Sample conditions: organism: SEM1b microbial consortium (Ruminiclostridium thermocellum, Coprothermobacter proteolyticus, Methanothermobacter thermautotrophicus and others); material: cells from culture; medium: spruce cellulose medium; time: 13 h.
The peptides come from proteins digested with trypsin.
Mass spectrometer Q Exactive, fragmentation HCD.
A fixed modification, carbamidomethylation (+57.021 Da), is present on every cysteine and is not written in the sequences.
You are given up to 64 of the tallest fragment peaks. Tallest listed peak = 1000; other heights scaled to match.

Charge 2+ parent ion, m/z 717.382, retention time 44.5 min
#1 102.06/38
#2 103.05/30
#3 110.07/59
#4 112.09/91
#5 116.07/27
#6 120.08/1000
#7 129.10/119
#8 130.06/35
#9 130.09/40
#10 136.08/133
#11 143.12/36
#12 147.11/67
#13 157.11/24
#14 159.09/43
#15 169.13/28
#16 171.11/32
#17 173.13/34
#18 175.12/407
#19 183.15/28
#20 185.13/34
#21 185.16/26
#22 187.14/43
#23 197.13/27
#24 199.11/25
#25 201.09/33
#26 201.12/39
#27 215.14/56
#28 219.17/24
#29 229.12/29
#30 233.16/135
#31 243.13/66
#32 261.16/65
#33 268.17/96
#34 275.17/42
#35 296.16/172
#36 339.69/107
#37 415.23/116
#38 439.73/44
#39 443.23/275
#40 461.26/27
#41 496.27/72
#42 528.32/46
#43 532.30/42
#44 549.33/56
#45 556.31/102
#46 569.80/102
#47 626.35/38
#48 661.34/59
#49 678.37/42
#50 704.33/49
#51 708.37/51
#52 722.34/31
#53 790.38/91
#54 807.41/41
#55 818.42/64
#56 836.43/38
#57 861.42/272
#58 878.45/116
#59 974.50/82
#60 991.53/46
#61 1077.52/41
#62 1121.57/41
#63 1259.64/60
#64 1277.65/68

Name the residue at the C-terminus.
Arginine, written R.

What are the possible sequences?
* [Gln->pyro-Glu]-QAIFIAEEAFRR	0.99

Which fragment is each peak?
120.08 → Imm-F
175.12 → y1
443.23 → b4
861.42 → y7-17
296.16 → b3
233.16 → IF-28 internal
415.23 → a4
878.45 → y7
569.80 → y9(2+)
556.31 → b5
268.17 → a3
112.09 → Imm-R-17
790.38 → y6-17
974.50 → y8-17
496.27 → y8(2+)
261.16 → IF internal
1259.64 → b11
661.34 → y5-17
549.33 → y4
708.37 → p-18(2+)
528.32 → a5
991.53 → y8
439.73 → y7(2+)
678.37 → y5
532.30 → y4-17
1121.57 → y9-17
807.41 → y6
102.06 → Imm-E
626.35 → y10(2+)
185.13 → AI internal
201.09 → AE internal
461.26 → y3-17
157.11 → y1-18

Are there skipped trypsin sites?
1 altogether: after R11.